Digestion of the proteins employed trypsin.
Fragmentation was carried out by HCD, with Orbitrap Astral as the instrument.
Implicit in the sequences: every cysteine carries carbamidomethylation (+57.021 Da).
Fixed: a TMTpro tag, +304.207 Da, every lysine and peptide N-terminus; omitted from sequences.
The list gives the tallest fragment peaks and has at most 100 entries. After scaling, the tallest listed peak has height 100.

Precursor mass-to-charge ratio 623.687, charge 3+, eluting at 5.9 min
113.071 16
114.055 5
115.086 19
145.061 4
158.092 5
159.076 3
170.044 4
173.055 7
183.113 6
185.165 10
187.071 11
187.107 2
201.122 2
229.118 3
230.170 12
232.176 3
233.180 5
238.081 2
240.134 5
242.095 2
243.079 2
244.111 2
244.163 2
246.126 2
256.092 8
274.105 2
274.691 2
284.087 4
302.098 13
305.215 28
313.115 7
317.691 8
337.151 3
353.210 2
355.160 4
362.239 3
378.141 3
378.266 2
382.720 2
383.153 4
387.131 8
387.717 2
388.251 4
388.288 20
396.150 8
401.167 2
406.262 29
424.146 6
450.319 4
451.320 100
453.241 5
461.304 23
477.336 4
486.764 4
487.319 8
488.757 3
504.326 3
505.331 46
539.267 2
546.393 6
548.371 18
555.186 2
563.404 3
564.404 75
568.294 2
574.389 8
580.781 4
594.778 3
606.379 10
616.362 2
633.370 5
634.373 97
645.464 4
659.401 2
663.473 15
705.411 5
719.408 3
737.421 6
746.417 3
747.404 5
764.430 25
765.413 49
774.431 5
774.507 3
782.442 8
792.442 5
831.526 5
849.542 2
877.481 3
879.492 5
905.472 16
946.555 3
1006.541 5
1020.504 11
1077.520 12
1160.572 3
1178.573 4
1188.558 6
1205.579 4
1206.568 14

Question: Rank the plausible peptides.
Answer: SIEASVDVSEPK (confident, 99%)

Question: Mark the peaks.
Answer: y1 (451.320) | b3 (634.373) | b2 (505.331) | tag ion (305.215) | y2 (548.371) | a3 (606.379) | b2-18 (487.319) | b5-18 (774.431) | b5 (792.442) | b4 (705.411) | b7 (1006.541) | a2 (477.336) | b3-18 (616.362) | y3-18 (659.401) | y2^2+ (274.691)

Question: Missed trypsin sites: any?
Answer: Missed cleavages: none.

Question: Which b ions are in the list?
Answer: b2, b3, b4, b5 and b7.